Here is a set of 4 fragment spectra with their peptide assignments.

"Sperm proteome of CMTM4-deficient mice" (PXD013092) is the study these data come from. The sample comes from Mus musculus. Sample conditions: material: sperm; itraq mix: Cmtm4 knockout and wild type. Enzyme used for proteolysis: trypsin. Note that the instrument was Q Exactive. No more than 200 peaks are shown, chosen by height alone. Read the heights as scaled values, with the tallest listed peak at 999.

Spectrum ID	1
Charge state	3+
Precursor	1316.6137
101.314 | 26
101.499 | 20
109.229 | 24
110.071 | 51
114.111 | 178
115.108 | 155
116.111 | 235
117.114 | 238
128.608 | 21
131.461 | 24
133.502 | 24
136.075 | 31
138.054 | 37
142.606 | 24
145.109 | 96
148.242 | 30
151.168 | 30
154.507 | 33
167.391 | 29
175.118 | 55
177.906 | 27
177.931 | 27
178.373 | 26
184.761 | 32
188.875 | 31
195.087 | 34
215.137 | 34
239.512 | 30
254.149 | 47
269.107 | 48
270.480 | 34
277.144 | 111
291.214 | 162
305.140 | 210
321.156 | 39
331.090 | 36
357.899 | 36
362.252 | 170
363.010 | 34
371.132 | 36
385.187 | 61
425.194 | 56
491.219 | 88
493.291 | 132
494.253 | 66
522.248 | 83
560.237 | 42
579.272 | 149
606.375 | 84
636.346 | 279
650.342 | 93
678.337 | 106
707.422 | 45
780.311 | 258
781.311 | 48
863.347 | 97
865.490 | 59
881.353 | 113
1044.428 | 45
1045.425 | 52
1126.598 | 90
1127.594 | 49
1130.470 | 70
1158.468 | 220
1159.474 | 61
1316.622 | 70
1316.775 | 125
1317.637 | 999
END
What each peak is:
y1+	291.21
y2+	362.25
y3+	493.29
y4+	606.38
y5+	707.42
y7+	865.49
y10+	1126.60
b1+	305.14
b2+	491.22
b5+	780.31
b6+	881.35
b7+	1044.43
b8+	1158.47
b3-H2O+	560.24
b6-H2O+	863.35
a1+	277.14
a8+	1130.47
precursor+++	1316.62
HG internal	195.09
TL internal	215.14
VPG internal	254.15
MH internal	269.11
PGVM internal	385.19
GVMH internal	425.19
PGVMH internal	522.25
PGVMHG internal	579.27
immonium H	110.07
immonium Y	136.08
intact tag	145.11
reporter ion	114.11
reporter ion	115.11
reporter ion	116.11
reporter ion	117.11
b5+ isotope	781.31
b7+ isotope	1045.43
y10+ isotope	1127.59
b8+ isotope	1159.47
Peptide: [iTRAQ4plex]-C[Carbamidomethyl]WSSDTYNPVPGVMHGVPSSNNYQGGFGTTLMAK[iTRAQ4plex] - highly likely, 90%

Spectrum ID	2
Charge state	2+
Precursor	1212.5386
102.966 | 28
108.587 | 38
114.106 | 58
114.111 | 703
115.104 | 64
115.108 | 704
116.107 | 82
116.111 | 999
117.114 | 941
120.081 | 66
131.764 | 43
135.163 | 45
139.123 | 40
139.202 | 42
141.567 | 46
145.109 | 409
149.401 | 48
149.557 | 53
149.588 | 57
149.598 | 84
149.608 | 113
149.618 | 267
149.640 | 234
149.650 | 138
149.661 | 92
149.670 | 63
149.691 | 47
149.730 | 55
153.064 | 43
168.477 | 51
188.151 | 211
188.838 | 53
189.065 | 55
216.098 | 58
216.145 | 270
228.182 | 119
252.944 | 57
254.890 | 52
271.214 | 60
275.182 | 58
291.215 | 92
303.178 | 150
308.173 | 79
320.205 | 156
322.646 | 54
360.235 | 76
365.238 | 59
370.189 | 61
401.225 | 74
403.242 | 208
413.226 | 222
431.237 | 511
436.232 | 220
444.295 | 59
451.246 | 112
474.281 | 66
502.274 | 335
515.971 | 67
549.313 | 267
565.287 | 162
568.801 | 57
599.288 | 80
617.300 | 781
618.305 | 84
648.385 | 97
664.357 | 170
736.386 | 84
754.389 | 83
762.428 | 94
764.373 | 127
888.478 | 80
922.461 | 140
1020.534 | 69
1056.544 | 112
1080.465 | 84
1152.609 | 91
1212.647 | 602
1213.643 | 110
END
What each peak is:
y7+	922.46
b1+	216.15
b2+	303.18
b3+	431.24
b4+	502.27
b5+	617.30
b6+	764.37
b9+	1080.47
b3-H2O+	413.23
b5-H2O+	599.29
a1+	188.15
a2+	275.18
a3+	403.24
a4+	474.28
immonium F	120.08
intact tag	145.11
reporter ion	114.11
reporter ion	114.11
reporter ion	115.10
reporter ion	115.11
reporter ion	116.11
reporter ion	116.11
reporter ion	117.11
b5+ isotope	618.31
Peptide: [iTRAQ4plex]-ASQADFNSDYSGDK[iTRAQ4plex]SEATEN - highly likely, 90%

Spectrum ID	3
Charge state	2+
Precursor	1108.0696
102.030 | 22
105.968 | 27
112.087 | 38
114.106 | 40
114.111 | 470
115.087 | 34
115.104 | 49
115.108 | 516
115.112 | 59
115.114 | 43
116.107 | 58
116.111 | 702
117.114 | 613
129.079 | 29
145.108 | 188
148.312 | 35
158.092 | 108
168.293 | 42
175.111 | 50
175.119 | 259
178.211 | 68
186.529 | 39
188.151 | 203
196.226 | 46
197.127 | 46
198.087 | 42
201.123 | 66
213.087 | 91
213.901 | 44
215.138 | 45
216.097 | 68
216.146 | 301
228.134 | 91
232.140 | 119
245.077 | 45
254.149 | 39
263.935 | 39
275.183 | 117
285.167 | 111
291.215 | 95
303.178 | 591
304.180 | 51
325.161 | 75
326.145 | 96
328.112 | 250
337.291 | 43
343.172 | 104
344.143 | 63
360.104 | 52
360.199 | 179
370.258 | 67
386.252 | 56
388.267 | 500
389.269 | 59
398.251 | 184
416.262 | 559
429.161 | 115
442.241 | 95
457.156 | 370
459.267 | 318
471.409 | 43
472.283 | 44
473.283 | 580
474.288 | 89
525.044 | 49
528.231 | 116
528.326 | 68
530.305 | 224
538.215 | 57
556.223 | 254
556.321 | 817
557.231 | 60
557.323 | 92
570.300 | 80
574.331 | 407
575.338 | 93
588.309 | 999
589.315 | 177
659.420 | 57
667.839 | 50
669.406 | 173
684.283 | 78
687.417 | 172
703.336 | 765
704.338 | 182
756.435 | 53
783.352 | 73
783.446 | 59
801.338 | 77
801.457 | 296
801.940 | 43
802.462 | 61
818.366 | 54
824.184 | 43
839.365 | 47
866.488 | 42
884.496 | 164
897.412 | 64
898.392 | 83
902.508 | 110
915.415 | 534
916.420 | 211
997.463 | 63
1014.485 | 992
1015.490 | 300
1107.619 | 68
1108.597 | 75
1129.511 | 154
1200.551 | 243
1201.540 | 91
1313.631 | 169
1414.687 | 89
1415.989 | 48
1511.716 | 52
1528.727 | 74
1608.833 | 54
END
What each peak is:
y1+	175.12
y2+	232.14
y3+	360.20
y4+	459.27
y5+	588.31
y6+	703.34
y7+	818.37
y8+	915.42
y9+	1014.49
y10+	1129.51
y11+	1200.55
y12+	1313.63
y13+	1414.69
y14+	1528.73
b1+	216.15
b2+	303.18
b3+	416.26
b4+	473.28
b5+	574.33
b6+	687.42
b7+	801.46
b8+	902.51
y1-NH3+	158.09
y3-NH3+	343.17
y4-NH3+	442.24
y5-H2O+	570.30
y7-NH3+	801.34
y8-H2O+	897.41
y8-NH3+	898.39
y9-NH3+	997.46
b2-H2O+	285.17
b3-H2O+	398.25
b5-H2O+	556.32
b6-H2O+	669.41
b7-H2O+	783.45
b8-H2O+	884.50
a1+	188.15
a2+	275.18
a3+	388.27
a6+	659.42
VP internal	197.13
NT-H2O internal	198.09
SL internal	201.12
PD internal	213.09
TL internal	215.14
NT internal	216.10
LN internal	228.13
DE internal	245.08
PDD internal	328.11
DEV internal	344.14
DDE internal	360.10
PDDE internal	457.16
PDDEV internal	556.22
PDDEVQ internal	684.28
immonium R-NH3	112.09
intact tag	145.11
reporter ion	114.11
reporter ion	114.11
reporter ion	115.10
reporter ion	115.11
reporter ion	115.11
reporter ion	115.11
reporter ion	116.11
reporter ion	116.11
reporter ion	117.11
b2+ isotope	304.18
a3+ isotope	389.27
b4+ isotope	474.29
PDDEV internal isotope	557.23
b5-H2O+ isotope	557.32
b5+ isotope	575.34
y5+ isotope	589.32
y6+ isotope	704.34
b7+ isotope	802.46
y8+ isotope	916.42
y9+ isotope	1015.49
Peptide: [iTRAQ4plex]-ASLGTLNTLADVPDDEVQGR - almost certain, 99%

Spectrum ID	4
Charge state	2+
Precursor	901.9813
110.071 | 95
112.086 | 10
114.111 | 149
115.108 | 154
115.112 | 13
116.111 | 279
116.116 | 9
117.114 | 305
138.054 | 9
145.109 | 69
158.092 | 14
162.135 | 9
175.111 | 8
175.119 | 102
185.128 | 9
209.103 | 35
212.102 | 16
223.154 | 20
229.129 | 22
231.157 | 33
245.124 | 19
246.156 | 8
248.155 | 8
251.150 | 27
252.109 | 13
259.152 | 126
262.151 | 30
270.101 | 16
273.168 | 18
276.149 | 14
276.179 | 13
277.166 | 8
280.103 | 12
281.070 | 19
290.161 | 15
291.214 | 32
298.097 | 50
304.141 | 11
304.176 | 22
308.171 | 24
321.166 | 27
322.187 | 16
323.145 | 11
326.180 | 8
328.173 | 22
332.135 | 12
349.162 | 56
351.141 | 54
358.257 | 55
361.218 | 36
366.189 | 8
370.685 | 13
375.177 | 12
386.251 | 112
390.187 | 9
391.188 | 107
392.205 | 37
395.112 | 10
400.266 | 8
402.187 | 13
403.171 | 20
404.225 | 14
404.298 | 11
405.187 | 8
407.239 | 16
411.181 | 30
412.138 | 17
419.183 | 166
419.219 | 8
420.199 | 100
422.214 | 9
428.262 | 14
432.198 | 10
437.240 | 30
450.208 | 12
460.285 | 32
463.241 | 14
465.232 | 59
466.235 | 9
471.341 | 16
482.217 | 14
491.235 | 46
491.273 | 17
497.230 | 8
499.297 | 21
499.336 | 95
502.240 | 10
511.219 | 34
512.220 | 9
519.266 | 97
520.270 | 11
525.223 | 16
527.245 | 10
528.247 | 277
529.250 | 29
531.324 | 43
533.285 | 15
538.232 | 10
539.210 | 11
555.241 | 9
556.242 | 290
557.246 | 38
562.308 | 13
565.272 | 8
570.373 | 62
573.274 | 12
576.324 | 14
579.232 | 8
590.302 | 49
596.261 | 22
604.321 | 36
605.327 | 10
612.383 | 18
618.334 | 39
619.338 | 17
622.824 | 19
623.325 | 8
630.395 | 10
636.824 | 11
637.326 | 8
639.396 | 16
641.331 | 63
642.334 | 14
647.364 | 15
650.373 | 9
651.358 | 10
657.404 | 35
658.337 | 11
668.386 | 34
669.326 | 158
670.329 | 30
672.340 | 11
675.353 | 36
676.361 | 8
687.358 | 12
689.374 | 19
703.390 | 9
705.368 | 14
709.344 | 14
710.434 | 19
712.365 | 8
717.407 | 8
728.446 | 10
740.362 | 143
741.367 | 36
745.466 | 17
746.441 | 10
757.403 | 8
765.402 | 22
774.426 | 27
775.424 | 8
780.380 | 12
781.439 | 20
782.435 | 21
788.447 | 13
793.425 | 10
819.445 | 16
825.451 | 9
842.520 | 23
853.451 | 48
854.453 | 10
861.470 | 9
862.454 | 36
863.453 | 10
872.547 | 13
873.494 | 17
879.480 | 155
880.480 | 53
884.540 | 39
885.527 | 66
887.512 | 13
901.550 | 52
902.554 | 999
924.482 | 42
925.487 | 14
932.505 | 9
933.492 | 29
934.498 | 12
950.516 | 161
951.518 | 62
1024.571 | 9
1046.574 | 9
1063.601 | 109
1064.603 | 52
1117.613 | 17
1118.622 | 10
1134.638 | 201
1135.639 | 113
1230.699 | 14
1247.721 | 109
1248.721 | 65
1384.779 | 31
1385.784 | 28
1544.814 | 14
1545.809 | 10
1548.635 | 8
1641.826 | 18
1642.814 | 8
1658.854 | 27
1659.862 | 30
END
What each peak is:
y1+	175.12
y2+	262.15
y3+	361.22
y4+	460.29
y5+	531.32
y6+	668.39
y8+	879.48
y9+	950.52
y10+	1063.60
y11+	1134.64
y12+	1247.72
y13+	1384.78
y14+	1544.81
b1+	259.15
b2+	419.18
b3+	556.24
b4+	669.33
b5+	740.36
b6+	853.45
b7+	924.48
b10++	636.82
b11++	672.34
y1-NH3+	158.09
y2-NH3+	245.12
y6-H2O+	650.37
y6-NH3+	651.36
y7-NH3+	765.40
y8-H2O+	861.47
y8-NH3+	862.45
y9-H2O+	932.51
y9-NH3+	933.49
y10-NH3+	1046.57
y11-NH3+	1117.61
y12-NH3+	1230.70
b3-H2O+	538.23
b3-NH3+	539.21
a1+	231.16
a2+	391.19
a3+	528.25
a4+	641.33
a5+	712.37
a6+	825.45
LA internal	185.13
HA internal	209.10
PN internal	212.10
HL-CO internal	223.15
HL internal	251.15
NH internal	252.11
C[Carbamidomethyl]H-CO internal	270.10
C[Carbamidomethyl]H internal	298.10
HAV internal	308.17
HLA internal	322.19
NHA internal	323.15
PNH internal	349.16
HAVV internal	407.24
C[Carbamidomethyl]HL internal	411.18
APNH internal	420.20
NHAV internal	422.21
C[Carbamidomethyl]HLA internal	482.22
PNHAV internal	519.27
PNHAVV internal	618.33
immonium H	110.07
immonium R-NH3	112.09
intact tag	145.11
reporter ion	114.11
reporter ion	115.11
reporter ion	115.11
reporter ion	116.11
reporter ion	116.12
reporter ion	117.11
PNHAV internal isotope	520.27
a3+ isotope	529.25
b3+ isotope	557.25
PNHAVV internal isotope	619.34
b10++ isotope	637.33
a4+ isotope	642.33
b4+ isotope	670.33
b5+ isotope	741.37
b6+ isotope	854.45
y8-NH3+ isotope	863.45
y8+ isotope	880.48
b7+ isotope	925.49
y9-NH3+ isotope	934.50
y9+ isotope	951.52
y10+ isotope	1064.60
y11-NH3+ isotope	1118.62
y11+ isotope	1135.64
y12+ isotope	1248.72
y13+ isotope	1385.78
y14+ isotope	1545.81
Peptide: [iTRAQ4plex]-NC[Carbamidomethyl]HLAIAPNHAVVSR - almost certain, 99%